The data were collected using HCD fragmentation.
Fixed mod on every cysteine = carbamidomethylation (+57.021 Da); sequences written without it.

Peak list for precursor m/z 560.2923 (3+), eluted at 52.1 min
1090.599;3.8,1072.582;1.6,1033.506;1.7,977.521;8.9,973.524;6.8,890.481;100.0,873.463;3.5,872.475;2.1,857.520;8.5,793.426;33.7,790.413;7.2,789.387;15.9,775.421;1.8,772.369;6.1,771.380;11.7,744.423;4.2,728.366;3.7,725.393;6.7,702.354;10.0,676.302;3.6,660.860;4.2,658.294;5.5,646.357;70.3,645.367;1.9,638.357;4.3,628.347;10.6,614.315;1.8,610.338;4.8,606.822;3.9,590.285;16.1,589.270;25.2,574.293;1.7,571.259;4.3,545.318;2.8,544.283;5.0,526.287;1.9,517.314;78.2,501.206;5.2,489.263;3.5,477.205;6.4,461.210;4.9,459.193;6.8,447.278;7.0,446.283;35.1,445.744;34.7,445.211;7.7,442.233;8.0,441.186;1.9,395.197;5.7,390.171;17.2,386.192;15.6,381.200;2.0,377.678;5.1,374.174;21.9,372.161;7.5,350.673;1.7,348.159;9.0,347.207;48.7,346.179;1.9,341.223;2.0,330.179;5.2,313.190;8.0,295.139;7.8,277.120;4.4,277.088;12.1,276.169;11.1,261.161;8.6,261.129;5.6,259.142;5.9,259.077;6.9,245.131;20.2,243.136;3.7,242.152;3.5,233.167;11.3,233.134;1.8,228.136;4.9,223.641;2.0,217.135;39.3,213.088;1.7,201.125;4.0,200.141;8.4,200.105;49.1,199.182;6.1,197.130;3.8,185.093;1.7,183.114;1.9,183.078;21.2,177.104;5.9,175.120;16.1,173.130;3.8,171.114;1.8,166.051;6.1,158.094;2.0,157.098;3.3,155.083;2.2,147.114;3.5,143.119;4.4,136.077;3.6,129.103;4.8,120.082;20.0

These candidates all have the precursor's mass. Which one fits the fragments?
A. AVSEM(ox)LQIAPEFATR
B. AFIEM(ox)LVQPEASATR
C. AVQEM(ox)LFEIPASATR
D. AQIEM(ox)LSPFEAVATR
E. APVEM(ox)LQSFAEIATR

Answer: D
b and y ion matches: 4 for A, 3 for B, 4 for C, 19 for D and 3 for E.

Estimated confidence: high
Annotated peaks:
ion	m/z
y8	890.481
y5	517.314
y6	646.357
b2	200.105
y3	347.207
internal-PF-CO	217.135
y8++	445.744
y7	793.426
b5	589.270
internal-PFE	374.174
b2-NH3	183.078
internal-PF	245.131
imm. F	120.082
internal-IEM(ox)	390.171
y1	175.120
b7	789.387
internal-EM(ox)	277.088
b7-H2O	771.380
y2	276.169
y6-H2O	628.347
b6	702.354
internal-M(ox)LS	348.159
y9	977.521
b3	313.190
b4	442.233
internal-PFEA	445.211
internal-IEM(ox)-H2O	372.161
internal-EM(ox)-H2O	259.077
b7-CH4SO	725.393
internal-EM(ox)LS	477.205
y2-NH3	259.142
internal-M(ox)L	261.129
y3-NH3	330.179
internal-PFEAV	544.283
internal-SPFE	461.210
internal-FE	277.120
internal-AV-CO	143.119
b5-H2O	571.259
b6-CH4SO	638.357
internal-LS	201.125
y10	1090.599
internal-LS-CO	173.130
internal-IE	243.136
y9++	489.263
internal-QI	242.152
internal-SP-CO	157.098
y8-H2O	872.475
y1-NH3	158.094
y4++	223.641
internal-LS-H2O	183.114
internal-AV	171.114
y7-H2O	775.421
internal-M(ox)L-CO	233.134
b9	1033.506
internal-SP	185.093
y10-H2O	1072.582